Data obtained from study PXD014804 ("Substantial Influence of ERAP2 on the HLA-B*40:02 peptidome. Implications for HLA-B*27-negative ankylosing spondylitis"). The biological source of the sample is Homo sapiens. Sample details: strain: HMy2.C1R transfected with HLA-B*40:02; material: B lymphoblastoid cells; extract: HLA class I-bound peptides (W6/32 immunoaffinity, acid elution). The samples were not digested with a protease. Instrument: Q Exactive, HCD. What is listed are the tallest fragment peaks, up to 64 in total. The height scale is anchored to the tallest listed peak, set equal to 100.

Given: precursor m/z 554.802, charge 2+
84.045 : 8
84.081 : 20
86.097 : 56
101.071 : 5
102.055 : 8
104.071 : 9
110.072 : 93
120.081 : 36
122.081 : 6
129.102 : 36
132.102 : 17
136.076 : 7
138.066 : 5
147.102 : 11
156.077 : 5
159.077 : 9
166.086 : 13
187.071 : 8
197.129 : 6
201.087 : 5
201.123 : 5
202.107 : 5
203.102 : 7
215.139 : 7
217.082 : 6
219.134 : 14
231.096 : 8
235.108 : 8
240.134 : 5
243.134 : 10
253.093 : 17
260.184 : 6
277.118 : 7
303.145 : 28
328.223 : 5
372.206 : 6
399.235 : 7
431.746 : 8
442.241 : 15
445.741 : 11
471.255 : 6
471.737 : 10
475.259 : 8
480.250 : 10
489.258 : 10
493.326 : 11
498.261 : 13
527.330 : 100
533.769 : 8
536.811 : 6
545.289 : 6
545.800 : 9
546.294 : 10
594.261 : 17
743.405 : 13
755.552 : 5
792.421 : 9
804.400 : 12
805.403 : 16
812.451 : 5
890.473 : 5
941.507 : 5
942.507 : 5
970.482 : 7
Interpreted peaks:
84.045: E-H2O immonium
84.081: K-NH3 immonium
86.097: L/I immonium
102.055: E immonium
120.081: F immonium
132.102: y1
201.123: y2-H2O
219.134: y2
372.206: b6^2+
399.235: b3
445.741: b7^2+
480.250: b8-H2O^2+
489.258: b8^2+
527.330: b4
545.800: precursor-H2O^2+
546.294: precursor-NH3^2+
743.405: b6
890.473: b7
Rank 1: REIKTDFSL (confidence 0.98)
Mods: none; Elemental formula: C49H81N13O16; Share of listed intensity explained: 40%; Organism: Homo sapiens